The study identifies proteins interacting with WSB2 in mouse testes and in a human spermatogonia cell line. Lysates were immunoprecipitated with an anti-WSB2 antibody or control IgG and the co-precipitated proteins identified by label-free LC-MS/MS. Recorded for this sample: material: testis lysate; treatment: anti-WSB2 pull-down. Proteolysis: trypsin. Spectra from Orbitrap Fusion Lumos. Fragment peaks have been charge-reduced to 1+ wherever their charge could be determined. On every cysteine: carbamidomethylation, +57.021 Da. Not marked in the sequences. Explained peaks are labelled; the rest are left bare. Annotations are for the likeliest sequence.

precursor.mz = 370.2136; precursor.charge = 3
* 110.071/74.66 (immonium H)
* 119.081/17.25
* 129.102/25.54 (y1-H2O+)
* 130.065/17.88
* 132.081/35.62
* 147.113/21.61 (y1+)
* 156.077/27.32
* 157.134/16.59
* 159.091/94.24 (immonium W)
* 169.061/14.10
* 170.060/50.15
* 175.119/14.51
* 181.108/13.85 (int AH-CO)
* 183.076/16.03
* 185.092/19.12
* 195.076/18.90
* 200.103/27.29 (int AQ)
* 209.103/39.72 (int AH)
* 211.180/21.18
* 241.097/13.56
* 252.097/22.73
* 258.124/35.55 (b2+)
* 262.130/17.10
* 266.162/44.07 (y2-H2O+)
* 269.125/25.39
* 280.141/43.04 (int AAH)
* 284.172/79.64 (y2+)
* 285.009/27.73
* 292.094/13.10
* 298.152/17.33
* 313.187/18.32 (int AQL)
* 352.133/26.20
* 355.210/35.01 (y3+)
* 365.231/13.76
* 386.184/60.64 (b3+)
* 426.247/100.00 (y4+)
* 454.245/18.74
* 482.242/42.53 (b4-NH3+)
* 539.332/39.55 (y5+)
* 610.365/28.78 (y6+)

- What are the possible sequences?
  WAQLAIAAHK
Chance of being right: 99%

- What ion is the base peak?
  The peak at m/z 426.247 is the ion y4+, which here means the last 4 residues (AAHK), charge 1+.

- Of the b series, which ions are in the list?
  b2 and b3.